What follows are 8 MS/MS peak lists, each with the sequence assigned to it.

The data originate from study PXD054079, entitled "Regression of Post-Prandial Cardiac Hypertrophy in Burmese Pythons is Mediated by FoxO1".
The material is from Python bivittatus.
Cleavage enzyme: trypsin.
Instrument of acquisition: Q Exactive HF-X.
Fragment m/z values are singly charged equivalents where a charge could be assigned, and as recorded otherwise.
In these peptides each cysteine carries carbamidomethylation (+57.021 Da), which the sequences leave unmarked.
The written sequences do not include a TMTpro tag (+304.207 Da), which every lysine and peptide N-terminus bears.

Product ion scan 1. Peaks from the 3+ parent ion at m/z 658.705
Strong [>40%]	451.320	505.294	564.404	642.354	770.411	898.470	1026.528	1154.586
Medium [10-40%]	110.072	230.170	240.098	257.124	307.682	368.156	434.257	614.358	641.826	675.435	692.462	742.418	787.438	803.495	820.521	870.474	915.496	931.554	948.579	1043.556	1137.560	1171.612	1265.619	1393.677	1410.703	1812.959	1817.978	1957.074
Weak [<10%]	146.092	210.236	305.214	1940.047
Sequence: EAHQQQQQQLK 0.99
Explained peaks: imm(H) = 110.072, int QQ = 257.124, cleaved tag = 305.214, b_1 = 434.257, y_1 = 451.320, b_2 = 505.294, y_2 = 564.404, a_3 = 614.358, b_8^2 = 641.826, b_3 = 642.354, y_3-17 = 675.435, y_3 = 692.462, a_4 = 742.418, b_4 = 770.411, y_4-17 = 803.495, y_4 = 820.521, a_5 = 870.474, b_5 = 898.470, y_5-17 = 931.554, y_5 = 948.579, b_6 = 1026.528, b_7-17 = 1137.560, b_7 = 1154.586, b_8-17 = 1265.619, b_9-17 = 1393.677, b_9 = 1410.703

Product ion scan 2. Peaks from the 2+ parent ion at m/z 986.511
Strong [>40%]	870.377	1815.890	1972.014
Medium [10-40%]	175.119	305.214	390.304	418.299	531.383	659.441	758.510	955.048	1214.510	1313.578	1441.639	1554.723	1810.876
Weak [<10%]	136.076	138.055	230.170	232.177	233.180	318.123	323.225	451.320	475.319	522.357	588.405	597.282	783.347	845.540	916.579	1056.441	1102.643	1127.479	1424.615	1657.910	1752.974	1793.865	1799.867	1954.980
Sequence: ILQVSAADSGEYVCR 0.99
Explained peaks: imm(Y) = 136.076, y_1 = 175.119, cleaved tag = 305.214, y_2-17 = 318.123, a_1 = 390.304, b_1 = 418.299, b_2 = 531.383, y_4 = 597.282, b_3 = 659.441, b_4 = 758.510, y_6 = 783.347, b_5 = 845.540, y_7 = 870.377, b_6 = 916.579, y_9 = 1056.441, b_8 = 1102.643, y_10 = 1127.479, y_11 = 1214.510, y_12 = 1313.578, y_13-17 = 1424.615, y_13 = 1441.639, y_14 = 1554.723, precursor = 1972.014

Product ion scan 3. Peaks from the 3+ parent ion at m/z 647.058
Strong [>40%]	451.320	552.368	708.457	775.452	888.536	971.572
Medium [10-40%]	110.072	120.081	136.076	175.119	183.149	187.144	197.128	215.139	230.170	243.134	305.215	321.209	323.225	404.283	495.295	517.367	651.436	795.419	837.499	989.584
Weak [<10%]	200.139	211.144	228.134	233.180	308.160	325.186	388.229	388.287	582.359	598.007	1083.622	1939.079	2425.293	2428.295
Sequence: VLEELTLEGVTK 0.99
Explained peaks: int LT-28 = 187.144, int LT-18 = 197.128, int LT = 215.139, int LE = 243.134, cleaved tag = 305.215, b_1 = 404.283, y_1 = 451.320, b_2 = 517.367, y_2 = 552.368, y_3 = 651.436, y_4 = 708.457, b_4 = 775.452, y_5 = 837.499, b_5 = 888.536, b_6-18 = 971.572, b_6 = 989.584

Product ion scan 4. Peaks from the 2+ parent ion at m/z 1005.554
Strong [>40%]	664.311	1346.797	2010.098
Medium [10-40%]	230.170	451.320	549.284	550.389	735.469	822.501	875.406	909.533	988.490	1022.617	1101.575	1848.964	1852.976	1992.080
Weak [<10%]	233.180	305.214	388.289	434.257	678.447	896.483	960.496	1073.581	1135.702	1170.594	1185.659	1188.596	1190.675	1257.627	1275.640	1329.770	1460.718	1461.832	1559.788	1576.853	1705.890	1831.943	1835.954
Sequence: EDDPNLLSSGQVK 0.99
Explained peaks: cleaved tag = 305.214, b_1 = 434.257, y_1 = 451.320, b_2 = 549.284, y_2 = 550.389, b_3 = 664.311, y_3 = 678.447, y_4 = 735.469, y_5 = 822.501, b_5 = 875.406, y_6 = 909.533, a_6 = 960.496, b_6 = 988.490, y_7 = 1022.617, a_7 = 1073.581, b_7 = 1101.575, y_8 = 1135.702, b_8-18 = 1170.594, b_8 = 1188.596, b_9-18 = 1257.627, b_9 = 1275.640, y_10-17 = 1329.770, y_10 = 1346.797, b_11 = 1460.718, y_11 = 1461.832, b_12 = 1559.788, y_12 = 1576.853, precursor = 2010.098

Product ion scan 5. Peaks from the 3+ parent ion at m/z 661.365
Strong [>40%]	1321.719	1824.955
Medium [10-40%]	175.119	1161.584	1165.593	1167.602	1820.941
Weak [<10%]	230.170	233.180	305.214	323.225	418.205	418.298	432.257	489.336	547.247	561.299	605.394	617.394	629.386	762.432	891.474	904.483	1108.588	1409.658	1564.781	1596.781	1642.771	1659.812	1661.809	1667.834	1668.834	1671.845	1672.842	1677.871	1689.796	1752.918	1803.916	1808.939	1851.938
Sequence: LAQQEKEEQDR 0.90
Explained peaks: y_1 = 175.119, cleaved tag = 305.214, y_3 = 418.205, b_1 = 418.298, b_2 = 489.336, y_4 = 547.247, b_3 = 617.394, b_10^2 = 904.483, y_6 = 1108.588, y_10 = 1564.781

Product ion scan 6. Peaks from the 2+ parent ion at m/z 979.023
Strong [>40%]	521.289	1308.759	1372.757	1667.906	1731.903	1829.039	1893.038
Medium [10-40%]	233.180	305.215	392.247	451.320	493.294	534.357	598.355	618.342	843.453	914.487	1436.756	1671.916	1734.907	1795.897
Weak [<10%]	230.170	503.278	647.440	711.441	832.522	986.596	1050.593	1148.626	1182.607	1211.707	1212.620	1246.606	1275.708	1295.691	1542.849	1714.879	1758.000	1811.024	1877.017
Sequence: SEPPQAM[Oxidation]NALM[Oxidation]K 0.99
Explained peaks: cleaved tag = 305.215, b_1 = 392.247, y_1 = 451.320, a_2 = 493.294, b_2-18 = 503.278, b_2 = 521.289, y_2-64 = 534.357, y_2 = 598.355, b_3 = 618.342, y_3-64 = 647.440, y_3 = 711.441, y_5-64 = 832.522, b_5 = 843.453, b_6 = 914.487, y_7-64 = 1050.593, b_9-64 = 1182.607, b_9 = 1246.606, y_9-64 = 1275.708, b_10-64 = 1295.691, y_10-64 = 1372.757, y_10 = 1436.756

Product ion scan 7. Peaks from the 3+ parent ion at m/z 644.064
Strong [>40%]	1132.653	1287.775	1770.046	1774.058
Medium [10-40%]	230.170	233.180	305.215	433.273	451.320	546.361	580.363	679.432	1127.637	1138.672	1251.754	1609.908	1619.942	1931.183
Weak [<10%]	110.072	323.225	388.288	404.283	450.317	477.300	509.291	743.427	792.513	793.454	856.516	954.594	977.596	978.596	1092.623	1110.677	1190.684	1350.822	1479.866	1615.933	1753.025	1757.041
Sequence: TKDGQIVEK 0.99
Explained peaks: cleaved tag = 305.215, y_1 = 451.320, b_3^2 = 477.300, y_2 = 580.363, y_3 = 679.432, y_4 = 792.513, y_6 = 977.596, y_7 = 1092.623, a_5 = 1110.677, b_5 = 1138.672, b_6 = 1251.754, b_7 = 1350.822, b_8 = 1479.866

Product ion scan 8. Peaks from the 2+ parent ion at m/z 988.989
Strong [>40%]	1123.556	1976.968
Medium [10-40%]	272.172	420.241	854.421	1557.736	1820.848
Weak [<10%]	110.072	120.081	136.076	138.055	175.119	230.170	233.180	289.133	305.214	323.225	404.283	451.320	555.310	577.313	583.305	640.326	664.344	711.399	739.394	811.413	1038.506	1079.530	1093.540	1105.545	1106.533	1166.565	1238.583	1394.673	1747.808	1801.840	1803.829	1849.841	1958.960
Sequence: DYGVDPSQFSGTLMR 0.99
Explained peaks: imm(F) = 120.081, imm(Y) = 136.076, y_1 = 175.119, y_2-17 = 289.133, cleaved tag = 305.214, b_1 = 420.241, a_2 = 555.310, y_5 = 577.313, b_2 = 583.305, b_3 = 640.326, y_6 = 664.344, a_4 = 711.399, b_4 = 739.394, y_7 = 811.413, b_5 = 854.421, b_7 = 1038.506, y_10-18 = 1105.545, y_10-17 = 1106.533, y_10 = 1123.556, b_8 = 1166.565, y_11 = 1238.583, y_13 = 1394.673, y_14 = 1557.736, precursor = 1976.968